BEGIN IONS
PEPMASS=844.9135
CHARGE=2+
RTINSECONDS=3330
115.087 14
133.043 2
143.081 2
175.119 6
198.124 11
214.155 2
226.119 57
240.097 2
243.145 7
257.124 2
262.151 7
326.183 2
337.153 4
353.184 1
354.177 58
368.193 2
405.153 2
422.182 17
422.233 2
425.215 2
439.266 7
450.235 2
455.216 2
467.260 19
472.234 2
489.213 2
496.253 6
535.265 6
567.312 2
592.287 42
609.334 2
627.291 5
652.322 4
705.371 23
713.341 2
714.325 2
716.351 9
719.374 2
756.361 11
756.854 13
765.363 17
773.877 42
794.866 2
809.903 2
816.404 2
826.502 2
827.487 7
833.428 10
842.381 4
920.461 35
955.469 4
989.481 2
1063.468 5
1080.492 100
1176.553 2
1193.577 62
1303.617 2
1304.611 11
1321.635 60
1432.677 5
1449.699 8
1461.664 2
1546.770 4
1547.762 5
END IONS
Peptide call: AAPQQIC[Carbamidomethyl]SQIGLC[Carbamidomethyl]SR
Reliability: 0.99
Monoisotopic mass: 1687.8134 Da; Error: -0.6 ppm; Share of listed intensity explained: 88%; Backbone bonds with an ion: 13 of 14; Species: Solanum lycopersicum; Neutral mass: 1687.812 Da
Peak assignments: 175.119 [y1], 262.151 [y2], 422.182 [y3], 535.265 [y4], 592.287 [y5], 705.371 [y6], 833.428 [y7], 920.461 [y8], 1080.492 [y9], 1193.577 [y10], 1321.635 [y11], 1449.699 [y12], 773.877 [y13^2], 143.081 [b2], 368.193 [b4], 496.253 [b5], 609.334 [b6], 405.153 [y3-17], 816.404 [y7-17], 1063.468 [y9-17], 1176.553 [y10-17], 1303.617 [y11-18], 1304.611 [y11-17], 652.322 [y11-18^2], 1432.677 [y12-17], 716.351 [y12-18^2], 765.363 [y13-17^2], 115.087 [a2], 198.124 [int PQ-28], 226.119 [int PQ], 257.124 [int QQ], 354.177 [int PQQ], 425.215 [int APQQ], 467.260 [int PQQI], 489.213 [int QIC[Carbamidomethyl]S], 627.291 [int PQQIC[Carbamidomethyl]], 714.325 [int PQQIC[Carbamidomethyl]S], 133.043 [immonium C(cam)]

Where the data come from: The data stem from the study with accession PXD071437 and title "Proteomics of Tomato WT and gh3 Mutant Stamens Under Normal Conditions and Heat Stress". Taxon: Solanum lycopersicum. Recorded for this sample: strain: Micro-Tom; material: stamens from 10 mm floral buds. The enzyme used for digestion was trypsin. Analysis was carried out on Q Exactive.